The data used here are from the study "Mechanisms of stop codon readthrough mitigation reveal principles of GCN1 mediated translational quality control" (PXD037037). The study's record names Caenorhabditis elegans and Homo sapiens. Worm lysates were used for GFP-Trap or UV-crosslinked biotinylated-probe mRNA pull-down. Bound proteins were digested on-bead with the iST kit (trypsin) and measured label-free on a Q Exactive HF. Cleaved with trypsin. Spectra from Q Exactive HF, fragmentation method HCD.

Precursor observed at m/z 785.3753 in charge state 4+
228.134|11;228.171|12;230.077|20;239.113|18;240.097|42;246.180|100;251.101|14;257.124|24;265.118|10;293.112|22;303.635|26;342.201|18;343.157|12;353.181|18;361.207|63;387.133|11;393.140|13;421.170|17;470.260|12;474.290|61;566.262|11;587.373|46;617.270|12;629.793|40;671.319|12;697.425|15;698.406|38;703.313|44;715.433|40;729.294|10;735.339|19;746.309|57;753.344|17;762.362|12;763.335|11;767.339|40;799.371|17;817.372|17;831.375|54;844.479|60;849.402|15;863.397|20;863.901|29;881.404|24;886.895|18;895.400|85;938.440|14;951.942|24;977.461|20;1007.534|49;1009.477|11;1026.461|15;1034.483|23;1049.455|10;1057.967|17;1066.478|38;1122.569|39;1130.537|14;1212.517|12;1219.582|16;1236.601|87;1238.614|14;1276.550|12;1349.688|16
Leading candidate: EREMAEIRDQM(+15.99)QQQLNDYEQLLDVK (confidence 99%)
PTMs: oxidation on M11; Molecular formula: C130H212N38O48S2; Calculated monoisotopic mass: 3137.4758 Da; Intensity explained: 74%; Backbone bonds with an ion: 17 of 24; Source protein: Lamin-B1 (LMNB1, P20700); Organism: Homo sapiens; Order taken from the database: E1-A5, I7-D9, V24-K25
Fragment ions: y2 +VK = 246.180 | y3 +D = 361.207 | y4 +L = 474.290 | y5 +L = 587.373 | y6 +Q = 715.433 | y7 +E = 844.479 | y8 +Y = 1007.534 | y9 +D = 1122.569 | y10 +N = 1236.601 | y11 +L = 1349.688 | b5 = 617.270 | b6 +E = 746.309 | b9 +IRD = 1130.537 | b10++ +Q = 629.793 | b11++ +M(+15.99) = 703.313 | b12++ +Q = 767.339 | b13++ +Q = 831.375 | b14++ +Q = 895.400 | b15++ +L = 951.942 | b17++ +ND = 1066.478 | b19++ +YE = 1212.517 | b20++ +Q = 1276.550 | y2-H2O = 228.171 | y6-H2O = 697.425 | y6-NH3 = 698.406 | y10-NH3 = 1219.582 | b6-NH3 = 729.294 | b14-NH3++ = 886.895 | b17-NH3++ = 1057.967 | internal-LN = 228.134 | internal-ND = 230.077 | internal-QQ = 257.124 | internal-YE-CO = 265.118 | internal-YE = 293.112 | internal-LLD = 342.201 | internal-LND = 343.157 | internal-NDY = 393.140 | internal-YEQ = 421.170 | internal-QLLD = 470.260